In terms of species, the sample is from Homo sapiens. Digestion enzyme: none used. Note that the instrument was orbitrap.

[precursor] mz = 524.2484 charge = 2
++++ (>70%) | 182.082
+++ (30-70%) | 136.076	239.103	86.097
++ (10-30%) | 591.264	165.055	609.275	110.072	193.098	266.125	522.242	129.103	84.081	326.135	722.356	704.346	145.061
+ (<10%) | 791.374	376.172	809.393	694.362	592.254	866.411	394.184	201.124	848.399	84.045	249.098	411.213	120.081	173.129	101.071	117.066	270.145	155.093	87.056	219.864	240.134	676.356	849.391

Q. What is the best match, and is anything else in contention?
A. HQQQSLSGY
How sure: confident

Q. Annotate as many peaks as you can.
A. {"84.05": "imm Q-NH3", "86.10": "imm L/I", "101.07": "imm Q", "110.07": "imm H", "117.07": "int(SG-CO)", "136.08": "imm Y", "145.06": "int(SG)", "173.13": "int(SL-CO)", "182.08": "y1", "201.12": "int(SL)", "239.10": "y2", "249.10": "b2-NH3", "266.13": "b2", "326.14": "y3", "376.17": "b3-H2O", "394.18": "b3", "522.24": "b4", "591.26": "b5-H2O", "592.25": "b5-NH3", "609.28": "b5", "694.36": "a6", "704.35": "b6-H2O", "722.36": "b6", "791.37": "b7-H2O", "809.39": "b7", "848.40": "b8-H2O", "849.39": "b8-NH3", "866.41": "b8"}

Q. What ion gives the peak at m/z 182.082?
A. The ion y1 accounts for m/z 182.082: the last residue (Y), charge 1+.

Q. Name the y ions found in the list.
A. y1, y2 and y3.

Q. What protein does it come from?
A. Protein transport protein Sec24B (SEC24B, O95487), residues 249 to 257.

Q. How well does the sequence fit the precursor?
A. Error +3.9 ppm vs. calculated m/z 524.2463.